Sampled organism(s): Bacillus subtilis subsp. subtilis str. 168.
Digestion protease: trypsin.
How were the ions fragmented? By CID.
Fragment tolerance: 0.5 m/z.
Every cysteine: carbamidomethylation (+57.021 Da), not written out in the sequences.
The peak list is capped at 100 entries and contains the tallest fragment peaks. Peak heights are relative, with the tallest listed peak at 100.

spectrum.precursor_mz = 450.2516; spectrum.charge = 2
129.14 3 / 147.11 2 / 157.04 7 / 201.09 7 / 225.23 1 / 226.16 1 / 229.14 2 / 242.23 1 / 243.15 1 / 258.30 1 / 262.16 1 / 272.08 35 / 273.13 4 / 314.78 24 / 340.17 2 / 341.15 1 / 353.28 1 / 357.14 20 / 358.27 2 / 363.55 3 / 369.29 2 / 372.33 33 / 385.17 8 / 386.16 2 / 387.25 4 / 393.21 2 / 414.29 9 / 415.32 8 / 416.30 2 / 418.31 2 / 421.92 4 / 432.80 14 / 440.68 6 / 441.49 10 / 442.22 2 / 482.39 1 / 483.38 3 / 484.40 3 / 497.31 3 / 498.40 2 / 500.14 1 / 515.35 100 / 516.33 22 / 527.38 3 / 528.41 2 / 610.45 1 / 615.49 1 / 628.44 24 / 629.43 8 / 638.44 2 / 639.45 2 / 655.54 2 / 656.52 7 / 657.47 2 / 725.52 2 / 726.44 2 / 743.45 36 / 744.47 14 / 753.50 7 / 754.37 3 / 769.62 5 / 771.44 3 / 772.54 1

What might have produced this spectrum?
GVDIPRDK 99%

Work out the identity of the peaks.
| m/z | ion |
|---|---|
| 157.04 | b2 |
| 272.08 | b3 |
| 314.78 | y5++ |
| 372.33 | y6++ |
| 385.17 | b4 |
| 386.16 | b4 13C |
| 421.92 | y7++ |
| 441.49 | precursor-H2O++ |
| 497.31 | y4-H2O |
| 515.35 | y4 |
| 516.33 | y4 13C |
| 628.44 | y5 |
| 629.43 | y5 13C |
| 743.45 | y6 |
| 744.47 | y6 13C |
| 753.50 | b7 |
| 754.37 | b7 13C |

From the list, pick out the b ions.
b2, b3, b4 and b7.

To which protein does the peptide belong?
Small ribosomal subunit protein uS13 (rpsM, P20282), residues 6 to 13.

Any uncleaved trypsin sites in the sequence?
1, after R6.

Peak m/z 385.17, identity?
m/z 385.17 corresponds to b4, i.e. the first 4 residues (GVDI), charge 1+.